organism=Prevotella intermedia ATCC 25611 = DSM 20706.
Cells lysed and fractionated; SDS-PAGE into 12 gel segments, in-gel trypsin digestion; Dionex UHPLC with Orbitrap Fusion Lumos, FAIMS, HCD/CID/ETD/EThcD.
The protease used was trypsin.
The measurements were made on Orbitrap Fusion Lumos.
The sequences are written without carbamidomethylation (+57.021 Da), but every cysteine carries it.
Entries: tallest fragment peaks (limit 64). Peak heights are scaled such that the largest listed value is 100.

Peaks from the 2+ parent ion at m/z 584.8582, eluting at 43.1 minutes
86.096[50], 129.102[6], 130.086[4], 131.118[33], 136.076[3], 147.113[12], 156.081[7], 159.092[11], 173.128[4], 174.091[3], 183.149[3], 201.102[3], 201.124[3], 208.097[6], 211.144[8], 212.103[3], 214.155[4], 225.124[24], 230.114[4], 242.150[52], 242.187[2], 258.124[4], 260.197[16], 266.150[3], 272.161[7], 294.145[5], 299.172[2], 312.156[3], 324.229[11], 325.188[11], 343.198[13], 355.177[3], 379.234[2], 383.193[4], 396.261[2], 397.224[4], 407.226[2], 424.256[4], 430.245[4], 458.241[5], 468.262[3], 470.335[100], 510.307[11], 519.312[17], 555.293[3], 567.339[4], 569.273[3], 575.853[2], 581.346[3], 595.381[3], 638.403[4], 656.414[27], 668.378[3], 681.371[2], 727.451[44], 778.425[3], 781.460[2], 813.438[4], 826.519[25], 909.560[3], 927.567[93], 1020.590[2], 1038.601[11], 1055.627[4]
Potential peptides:
1. IQTVAWPIIK, probability 99%
Molecular formula: C57H93N13O13 | Mass error: +0.2 ppm | Matched intensity: 84% | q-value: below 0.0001 | Organism: Prevotella intermedia
Peak assignments: imm L/I = 86.096, y(1)-H2O = 129.102, y(1)-NH3 = 130.086, y(1) = 147.113, imm W = 159.092, int(TV-CO) = 173.128, int(PI-CO) = 183.149, int(TV) = 201.124, int(PI) = 211.144, int(QT-H2O) = 212.103, a(2) = 214.155, b(2)-NH3 = 225.124, int(QT) = 230.114, b(2) = 242.150, y(2)-H2O = 242.187, int(AW) = 258.124, y(2) = 260.197, int(TVA) = 272.161, int(PII) = 324.229, b(3)-H2O = 325.188, b(3) = 343.198, int(AWP) = 355.177, int(WPI) = 397.224, b(4)-H2O = 424.256, int(TVAW) = 458.241, int(AWPI) = 468.262, y(4) = 470.335, int(WPII) = 510.307, y(9)-H2O 2+ = 519.312, parent-H2O 2+ = 575.853, y(5) = 656.414, b(6)-H2O = 681.371, y(6) = 727.451, b(7)-H2O = 778.425, y(7) = 826.519, y(8)-H2O = 909.560, y(8) = 927.567, y(9)-NH3 = 1038.601, y(9) = 1055.627